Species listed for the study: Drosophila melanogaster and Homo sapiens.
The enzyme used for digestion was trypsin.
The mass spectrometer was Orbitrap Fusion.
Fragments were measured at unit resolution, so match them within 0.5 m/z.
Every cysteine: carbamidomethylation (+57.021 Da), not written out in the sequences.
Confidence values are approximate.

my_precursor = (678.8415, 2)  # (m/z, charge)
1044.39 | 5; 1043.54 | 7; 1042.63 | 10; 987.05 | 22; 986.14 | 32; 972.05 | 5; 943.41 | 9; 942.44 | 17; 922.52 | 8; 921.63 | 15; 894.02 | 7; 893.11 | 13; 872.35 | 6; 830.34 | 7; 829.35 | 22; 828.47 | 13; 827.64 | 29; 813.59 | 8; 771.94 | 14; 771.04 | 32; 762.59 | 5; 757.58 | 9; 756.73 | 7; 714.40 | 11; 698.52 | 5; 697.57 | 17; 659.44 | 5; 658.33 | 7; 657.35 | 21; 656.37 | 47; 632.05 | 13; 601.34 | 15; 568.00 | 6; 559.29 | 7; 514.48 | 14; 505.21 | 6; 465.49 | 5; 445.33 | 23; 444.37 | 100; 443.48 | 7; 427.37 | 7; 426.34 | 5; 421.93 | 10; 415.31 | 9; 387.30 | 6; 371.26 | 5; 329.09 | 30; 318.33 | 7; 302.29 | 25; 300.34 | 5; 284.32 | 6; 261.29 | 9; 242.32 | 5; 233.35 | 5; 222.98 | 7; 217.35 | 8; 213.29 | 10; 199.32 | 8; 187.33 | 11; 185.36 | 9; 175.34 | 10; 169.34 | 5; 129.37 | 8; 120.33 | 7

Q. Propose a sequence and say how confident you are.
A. DADILDLSANPGR
Chance of being right: 99%

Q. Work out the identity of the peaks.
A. 175.34 -> y_1, 187.33 -> b_2, 302.29 -> b_3, 329.09 -> y_3, 387.30 -> a_4, 415.31 -> b_4 or y_8^2, 426.34 -> y_4-17, 514.48 -> y_5, 601.34 -> y_6, 714.40 -> y_7, 829.35 -> y_8, 830.34 -> y_8 13C, 942.44 -> y_9, 943.41 -> y_9 13C

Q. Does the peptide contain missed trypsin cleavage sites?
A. There are none.